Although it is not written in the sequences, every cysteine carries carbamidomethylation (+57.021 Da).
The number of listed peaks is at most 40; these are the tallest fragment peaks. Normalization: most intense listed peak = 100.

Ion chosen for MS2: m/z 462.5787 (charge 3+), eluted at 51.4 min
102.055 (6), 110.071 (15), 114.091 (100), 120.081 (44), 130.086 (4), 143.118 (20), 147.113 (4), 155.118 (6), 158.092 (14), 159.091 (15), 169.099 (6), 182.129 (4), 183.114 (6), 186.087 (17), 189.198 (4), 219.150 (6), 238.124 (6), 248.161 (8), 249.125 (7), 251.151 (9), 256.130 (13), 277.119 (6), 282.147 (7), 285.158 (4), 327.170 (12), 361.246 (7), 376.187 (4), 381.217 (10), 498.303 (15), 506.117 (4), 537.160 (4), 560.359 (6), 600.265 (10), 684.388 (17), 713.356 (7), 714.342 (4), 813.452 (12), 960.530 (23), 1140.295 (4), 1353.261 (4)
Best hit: [Acetyl]-VNAVFEWHITK
Estimated confidence: 99%
Elemental formula: C66H96N16O17; Bonds covered: 7 of 10; From protein: Peroxisomal multifunctional enzyme type 2 (HSD17B4, P51659); Protein positions: 646-656; Taxon: Homo sapiens
Peak identities: imm(E) 102.055; imm(H) 110.071; a1 114.091; imm(F) 120.081; y1-NH3 130.086; y1 147.113; int(NA-CO) 158.092; imm(W) 159.091; int(NA) 186.087; y2 248.161; int(FE-CO) 249.125; int(HI) 251.151; b2 256.130; int(FE) 277.119; int(NAV) 285.158; b3 327.170; y3 361.246; int(VFE) 376.187; y4 498.303; y5 684.388

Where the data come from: Sample: Homo sapiens. Protein cleavage by trypsin. Spectra were acquired by HCD fragmentation.